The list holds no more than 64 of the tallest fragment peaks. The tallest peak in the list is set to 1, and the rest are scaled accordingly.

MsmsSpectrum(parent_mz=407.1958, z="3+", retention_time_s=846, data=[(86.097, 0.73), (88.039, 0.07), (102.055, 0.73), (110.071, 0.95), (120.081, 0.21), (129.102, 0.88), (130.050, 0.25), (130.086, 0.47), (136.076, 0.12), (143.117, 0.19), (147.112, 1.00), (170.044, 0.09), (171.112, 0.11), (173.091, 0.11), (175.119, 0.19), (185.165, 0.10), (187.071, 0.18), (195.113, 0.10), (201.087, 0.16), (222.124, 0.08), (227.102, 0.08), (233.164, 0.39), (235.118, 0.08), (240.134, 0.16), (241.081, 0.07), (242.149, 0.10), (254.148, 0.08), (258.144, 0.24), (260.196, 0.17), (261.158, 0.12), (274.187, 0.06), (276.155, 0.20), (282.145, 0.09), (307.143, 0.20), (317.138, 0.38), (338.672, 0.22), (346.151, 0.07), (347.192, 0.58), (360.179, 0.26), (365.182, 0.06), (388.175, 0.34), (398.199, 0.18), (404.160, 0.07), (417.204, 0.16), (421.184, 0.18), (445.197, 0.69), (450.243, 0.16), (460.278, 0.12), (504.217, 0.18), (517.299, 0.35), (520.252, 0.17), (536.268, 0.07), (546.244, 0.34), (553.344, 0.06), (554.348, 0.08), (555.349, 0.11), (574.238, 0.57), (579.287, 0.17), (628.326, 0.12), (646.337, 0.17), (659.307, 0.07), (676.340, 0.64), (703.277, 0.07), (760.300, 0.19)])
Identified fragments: 147.112 is y1 +K; 276.155 is y2 +E; 347.192 is y3 +A; 460.278 is y4 +I; 517.299 is y5 +G; 646.337 is y6 +E; 317.138 is b2 +RC(+57.02); 388.175 is b3 +A; 445.197 is b4 +G; 574.238 is b5 +E; 703.277 is b6 +E; 760.300 is b7 +G; 129.102 is y1-H2O; 130.086 is y1-NH3; 258.144 is y2-H2O; 628.326 is y6-H2O; 360.179 is a3; 417.204 is a4; 546.244 is a5; 143.117 is internal-GI-CO; 171.112 is internal-GI; 173.091 is internal-AE-CO; 187.071 is internal-GE; 201.087 is internal-AE; 242.149 is internal-GIA; 86.097 is Imm-L/I; 102.055 is Imm-E
Assignment: RC(+57.02)AGEEGIAEK 99%
Chemical formula: C48H82N16O19S | Calculated monoisotopic mass: 1218.5663 Da | Mass error: -0.6 ppm | Backbone bonds with an ion: 9 of 10 | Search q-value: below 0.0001 | Order taken from the database: R1-C2

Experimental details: Organism(s): Mytilus edulis. Recorded for this sample: material: digestive gland mitochondria; extract: phosphoprotein enrichment; treatment: hypoxia-reoxygenation (10 min anoxia, 15 min reoxygenation). Cleaved with trypsin. Instrument for these spectra: Q Exactive.